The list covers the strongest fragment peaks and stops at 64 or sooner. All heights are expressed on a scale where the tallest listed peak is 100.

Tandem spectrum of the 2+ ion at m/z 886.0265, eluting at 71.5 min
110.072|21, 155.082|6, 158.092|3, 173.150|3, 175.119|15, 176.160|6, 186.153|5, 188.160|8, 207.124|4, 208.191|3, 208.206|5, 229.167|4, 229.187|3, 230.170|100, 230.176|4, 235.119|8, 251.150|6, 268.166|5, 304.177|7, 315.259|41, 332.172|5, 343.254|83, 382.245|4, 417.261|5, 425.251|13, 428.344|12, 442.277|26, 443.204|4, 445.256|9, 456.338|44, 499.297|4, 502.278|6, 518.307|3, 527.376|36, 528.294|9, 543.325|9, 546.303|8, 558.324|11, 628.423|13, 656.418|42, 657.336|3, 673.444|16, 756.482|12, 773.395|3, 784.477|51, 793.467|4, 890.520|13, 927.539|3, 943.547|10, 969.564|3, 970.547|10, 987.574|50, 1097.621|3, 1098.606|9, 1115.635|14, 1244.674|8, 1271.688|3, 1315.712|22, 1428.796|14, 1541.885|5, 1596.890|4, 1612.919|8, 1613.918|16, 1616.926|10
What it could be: {"(tmt)-LIAEQPPHLTPGIR": 0.99}
PTMs: a TMT 6/10/11-plex tag on the N-terminus; Elemental formula: C78[13C]4H136N21[15N]O21; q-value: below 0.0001; Organism: Homo sapiens; Order taken from the database: P11-I13
Fragment annotation:
110.072|21 = Imm-H, 155.082|6 = PG internal, 158.092|3 = y1-NH3, 173.150|3 = ?, 175.119|15 = y1, 176.160|6 = ?, 186.153|5 = ?, 188.160|8 = ?, 207.124|4 = PH-CO internal, 208.191|3 = ?, 208.206|5 = ?, 229.167|4 = ?, 229.187|3 = ?, 230.170|100 = tag ion, 230.176|4 = ?, 235.119|8 = PH internal, 251.150|6 = HL internal, 268.166|5 = PGI internal, 304.177|7 = ?, 315.259|41 = a1, 332.172|5 = PPH internal, 343.254|83 = b1, 382.245|4 = ?, 417.261|5 = ?, 425.251|13 = y4-NH3, 428.344|12 = a2, 442.277|26 = y4, 443.204|4 = ?, 445.256|9 = PPHL internal, 456.338|44 = b2, 499.297|4 = ?, 502.278|6 = ?, 518.307|3 = ?, 527.376|36 = b3, 528.294|9 = ?, 543.325|9 = y5, 546.303|8 = PPHLT internal, 558.324|11 = b8^2, 628.423|13 = a4, 656.418|42 = b4, 657.336|3 = ?, 673.444|16 = ?, 756.482|12 = a5, 773.395|3 = ?, 784.477|51 = b5, 793.467|4 = y7, 890.520|13 = y8, 927.539|3 = ?, 943.547|10 = ?, 969.564|3 = y9-H2O, 970.547|10 = y9-NH3, 987.574|50 = y9, 1097.621|3 = b8-H2O, 1098.606|9 = b8-NH3, 1115.635|14 = b8, 1244.674|8 = y11, 1271.688|3 = ?, 1315.712|22 = y12, 1428.796|14 = y13, 1541.885|5 = ?, 1596.890|4 = ?, 1612.919|8 = ?, 1613.918|16 = ?, 1616.926|10 = ?

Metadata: Source organism: Homo sapiens. Conditions of this sample: run type: fraction series; material: cells; fraction: 7. The protein sample was treated with trypsin for digestion. Instrument: Q Exactive HF; fragmentation: HCD.